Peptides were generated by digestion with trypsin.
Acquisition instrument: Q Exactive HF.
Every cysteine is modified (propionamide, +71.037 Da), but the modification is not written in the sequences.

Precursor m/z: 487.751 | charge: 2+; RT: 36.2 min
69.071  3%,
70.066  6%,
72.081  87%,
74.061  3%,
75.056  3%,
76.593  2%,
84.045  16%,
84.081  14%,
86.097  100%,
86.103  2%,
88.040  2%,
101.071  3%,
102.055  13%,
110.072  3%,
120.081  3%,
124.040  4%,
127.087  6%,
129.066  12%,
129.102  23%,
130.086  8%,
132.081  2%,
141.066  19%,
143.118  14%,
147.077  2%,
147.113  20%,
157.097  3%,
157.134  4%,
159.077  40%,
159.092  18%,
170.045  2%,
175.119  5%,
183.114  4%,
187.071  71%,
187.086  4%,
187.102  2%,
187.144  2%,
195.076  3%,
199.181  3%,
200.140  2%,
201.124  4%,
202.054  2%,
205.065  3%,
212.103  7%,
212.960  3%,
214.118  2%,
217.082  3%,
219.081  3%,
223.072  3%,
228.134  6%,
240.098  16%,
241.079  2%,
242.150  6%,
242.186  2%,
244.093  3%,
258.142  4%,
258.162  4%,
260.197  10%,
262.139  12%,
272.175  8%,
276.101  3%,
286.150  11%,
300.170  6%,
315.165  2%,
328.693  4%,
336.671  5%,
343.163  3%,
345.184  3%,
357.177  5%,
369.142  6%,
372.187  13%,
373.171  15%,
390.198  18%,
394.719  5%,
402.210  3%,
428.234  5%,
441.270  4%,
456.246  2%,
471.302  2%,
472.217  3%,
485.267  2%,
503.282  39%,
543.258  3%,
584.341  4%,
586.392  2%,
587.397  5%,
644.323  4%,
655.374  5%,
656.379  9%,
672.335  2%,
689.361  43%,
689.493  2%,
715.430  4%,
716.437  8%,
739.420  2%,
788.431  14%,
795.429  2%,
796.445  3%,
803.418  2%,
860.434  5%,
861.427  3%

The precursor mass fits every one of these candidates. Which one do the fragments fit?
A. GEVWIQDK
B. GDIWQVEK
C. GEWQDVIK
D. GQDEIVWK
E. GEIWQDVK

Chosen: A (GEVWIQDK).

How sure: 0.99
Peak labels: V immonium = 72.08; E-H2O immonium = 84.05; K-NH3 immonium = 84.08; L/I immonium = 86.10; D immonium = 88.04; Q immonium = 101.07; E immonium = 102.06; y1-H2O = 129.10; y1-NH3 = 130.09; y1 = 147.11; a2 = 159.08; W immonium = 159.09; b2 = 187.07; int(IQ) = 242.15; int(QD) = 244.09; a3 = 258.14; y2 = 262.14; int(WI-CO) = 272.18; int(WI) = 300.17; y5-NH3++ = 336.67; y5++ = 345.18; int(IQD) = 357.18; y3-H2O = 372.19; y3-NH3 = 373.17; y3 = 390.20; y6++ = 394.72; b4 = 472.22; y4-H2O = 485.27; y4 = 503.28; int(WIQD) = 543.26; y5-NH3 = 672.34; y5 = 689.36; y6 = 788.43